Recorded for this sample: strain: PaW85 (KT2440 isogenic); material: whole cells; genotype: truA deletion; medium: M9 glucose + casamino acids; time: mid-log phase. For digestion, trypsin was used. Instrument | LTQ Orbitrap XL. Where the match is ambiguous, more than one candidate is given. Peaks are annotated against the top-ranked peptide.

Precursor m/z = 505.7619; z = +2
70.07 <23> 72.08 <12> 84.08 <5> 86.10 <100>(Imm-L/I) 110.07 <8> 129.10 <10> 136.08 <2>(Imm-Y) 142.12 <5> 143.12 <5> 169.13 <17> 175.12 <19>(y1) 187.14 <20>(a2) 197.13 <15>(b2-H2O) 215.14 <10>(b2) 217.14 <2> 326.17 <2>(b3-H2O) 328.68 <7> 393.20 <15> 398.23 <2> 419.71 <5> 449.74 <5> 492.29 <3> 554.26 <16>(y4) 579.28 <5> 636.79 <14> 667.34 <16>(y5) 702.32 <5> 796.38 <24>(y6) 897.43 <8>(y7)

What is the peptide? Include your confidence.
LTELSYER - almost certain, 99%

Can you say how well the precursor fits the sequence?
The mass error is +1.2 ppm, as the calculated m/z is 505.7613.

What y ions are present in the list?
y1, y4, y5, y6 and y7.

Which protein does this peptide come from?
Carbohydrate-selective porin (oprB-III, Q88GZ5), residues 130 to 137.

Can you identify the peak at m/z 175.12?
Identity of m/z 175.12: y1 - the last residue (R), charge 1+.